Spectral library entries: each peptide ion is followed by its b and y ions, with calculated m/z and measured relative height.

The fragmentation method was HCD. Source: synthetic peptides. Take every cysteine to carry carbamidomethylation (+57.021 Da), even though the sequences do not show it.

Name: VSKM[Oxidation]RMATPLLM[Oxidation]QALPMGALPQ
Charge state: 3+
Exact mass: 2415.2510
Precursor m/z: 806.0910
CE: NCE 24
Peak	M/Z	Abundance [%]	assignment
1	147.08	13	y1
2	244.13	100	y2
3	357.21	3	y3
4	713.37	2	y7
5	795.91	5	b14^2+
6	852.45	10	b15^2+
7	921.46	2	b8
8	966.50	4	b17^2+
9	995.01	2	b18^2+
10	1030.53	18	b19^2+
11	1087.07	61	b20^2+
12	1135.60	4	b21^2+
13	1703.90	2	b15
$$$$

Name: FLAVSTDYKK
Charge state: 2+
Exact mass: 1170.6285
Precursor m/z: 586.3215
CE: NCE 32
Peak	M/Z	Abundance [%]	assignment
1	147.11	38	y1
2	261.16	77	b2
3	275.21	10	y2
4	332.20	39	b3
5	371.19	2	y6^2+
6	420.73	4	y7^2+
7	431.27	2	b4
8	438.27	10	y3
9	456.25	10	y8^2+
10	512.79	6	y9^2+
11	553.30	4	y4
12	654.35	6	y5
13	734.37	2	b7
14	741.38	44	y6
15	840.45	32	y7
16	911.48	100	y8
17	1024.57	7	y9
$$$$

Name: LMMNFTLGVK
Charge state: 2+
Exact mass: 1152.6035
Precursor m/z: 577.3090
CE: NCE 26
Peak	M/Z	Abundance [%]	assignment
1	147.11	5	y1
2	245.13	35	b2
3	246.18	1	y2
4	303.20	5	y3
5	376.17	3	b3
6	416.29	3	y4
7	455.25	11	y8^2+
8	490.22	1	b4
9	517.33	7	y5
10	520.77	10	y9^2+
11	637.28	1	b5
12	664.40	10	y6
13	778.45	27	y7
14	908.44	1	b8
15	909.49	100	y8
16	1007.51	1	b9
17	1040.53	17	y9
$$$$

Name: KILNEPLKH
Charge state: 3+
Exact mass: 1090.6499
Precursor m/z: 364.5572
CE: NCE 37
Peak	M/Z	Abundance [%]	assignment
1	156.08	100	y1
2	242.19	10	b2
3	247.66	6	y4^2+
4	284.17	11	y2
5	355.27	3	b3
6	397.26	5	y3
7	469.31	1	b4
8	494.31	12	y4
9	598.36	1	b5
10	623.35	1	y5
11	737.39	2	y6
12	850.48	1	y7
$$$$

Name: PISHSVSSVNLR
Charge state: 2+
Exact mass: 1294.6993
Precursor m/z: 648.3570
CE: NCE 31
Peak	M/Z	Abundance [%]	assignment
1	175.12	10	y1
2	211.14	17	b2
3	298.18	11	b3
4	435.24	9	b4
5	499.77	31	y9^2+
6	522.27	11	b5
7	543.29	60	y10^2+
8	588.35	8	y5
9	599.83	13	y11^2+
10	675.38	37	y6
11	774.45	39	y7
12	861.48	100	y8
13	998.54	27	y9
14	1085.57	45	y10
$$$$

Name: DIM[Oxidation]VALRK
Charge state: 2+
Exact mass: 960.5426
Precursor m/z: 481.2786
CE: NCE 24
Peak	M/Z	Abundance [%]	assignment
1	147.11	6	y1
2	229.12	31	b2
3	293.71	1	y5^2+
4	303.21	8	y2
5	367.22	100	y6^2+
6	376.15	39	b3
7	408.23	4	b7^2+
8	416.30	13	y3
9	423.77	42	y7^2+
10	475.22	8	b4
11	487.34	46	y4
12	546.26	5	b5
13	586.40	43	y5
14	659.34	1	b6
15	733.44	39	y6
16	815.44	5	b7
$$$$

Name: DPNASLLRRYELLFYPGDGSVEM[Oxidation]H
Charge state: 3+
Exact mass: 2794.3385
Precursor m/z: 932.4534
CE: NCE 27
Peak	M/Z	Abundance [%]	assignment
1	156.08	74	y1
2	303.11	26	y2
3	432.15	16	y3
4	658.34	7	b11^2+
5	675.28	22	y6
6	844.96	17	b14^2+
7	926.49	100	b15^2+
8	944.38	25	y9
9	1003.53	16	b17^2+
10	1061.04	48	b18^2+
11	1133.07	12	b20^2+
12	1182.60	22	b21^2+
13	1247.12	38	b22^2+
14	1320.64	23	b23^2+
$$$$

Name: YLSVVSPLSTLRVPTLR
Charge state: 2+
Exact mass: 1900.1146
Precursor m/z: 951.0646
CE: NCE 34
Peak	M/Z	Abundance [%]	assignment
1	175.12	100	y1
2	277.15	50	b2
3	364.19	56	b3
4	463.26	10	b4
5	486.30	31	y4
6	585.37	14	y5
7	626.89	14	y11^2+
8	769.47	18	y14^2+
9	1252.77	13	y11
10	1316.76	15	b12
11	1339.81	11	y12
12	1727.01	15	b16
$$$$

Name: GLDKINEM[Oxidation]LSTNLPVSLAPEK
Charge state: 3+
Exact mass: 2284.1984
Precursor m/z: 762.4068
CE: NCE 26
Peak	M/Z	Abundance [%]	assignment
1	147.11	3	y1
2	171.11	3	b2
3	187.11	1	y3^2+
4	276.16	1	y2
5	286.14	2	b3
6	373.21	25	y3
7	385.71	1	b7^2+
8	414.23	2	b4
9	420.74	33	y8^2+
10	444.25	11	y4
11	459.22	14	b8^2+
12	477.29	3	y9^2+
13	515.77	5	b9^2+
14	527.32	4	b5
15	557.33	2	y5
16	559.28	8	b10^2+
17	609.81	1	b11^2+
18	641.36	4	b6
19	644.36	12	y6
20	666.83	9	b12^2+
21	723.37	44	b13^2+
22	743.43	5	y7
23	770.40	7	b7
24	771.90	1	b14^2+
25	840.48	100	y8
26	917.44	14	b8
27	921.49	1	b17^2+
28	953.57	8	y9
29	957.01	1	b18^2+
30	1000.54	1	y18^2+
31	1030.52	12	b9
32	1058.05	2	y19^2+
33	1067.61	10	y10
34	1117.56	4	b10
35	1168.66	7	y11
36	1218.60	2	b11
37	1255.69	6	y12
38	1332.65	4	b12
39	1368.77	1	y13
40	1445.73	8	b13
$$$$

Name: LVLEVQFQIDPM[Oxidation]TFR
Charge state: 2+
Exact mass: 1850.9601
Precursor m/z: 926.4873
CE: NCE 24
Peak	M/Z	Abundance [%]	assignment
1	175.12	11	y1
2	213.16	26	b2
3	322.19	3	y2
4	326.24	14	b3
5	423.24	6	y3
6	455.29	52	b4
7	554.35	39	b5
8	649.81	6	y10^2+
9	667.32	100	y5
10	682.41	32	b6
11	699.35	8	y11^2+
12	763.87	3	y12^2+
13	782.35	85	y6
14	820.41	27	y13^2+
15	829.48	26	b7
16	895.43	52	y7
17	957.54	31	b8
18	1023.49	67	y8
19	1070.62	29	b9
20	1170.56	76	y9
21	1185.65	20	b10
22	1298.62	69	y10
23	1397.69	23	y11
24	1526.73	9	y12
$$$$

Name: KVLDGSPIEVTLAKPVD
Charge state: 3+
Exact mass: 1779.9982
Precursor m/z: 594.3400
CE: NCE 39
Peak	M/Z	Abundance [%]	assignment
1	134.04	22	y1
2	228.17	5	b2
3	233.11	8	y2
4	300.67	2	b6^2+
5	330.17	100	y3
6	341.25	10	b3
7	349.20	7	b7^2+
8	372.22	3	y7^2+
9	456.28	10	b4
10	458.26	25	y4
11	513.30	4	b5
12	529.30	31	y5
13	570.32	3	b11^2+
14	600.34	69	b6
15	642.38	14	y6
16	697.39	9	b7
17	743.43	14	y7
18	810.47	29	b8
19	824.49	1	b16^2+
20	842.50	4	y8
21	939.51	29	b9
22	971.54	2	y9
23	1038.58	4	b10
24	1139.63	2	b11
$$$$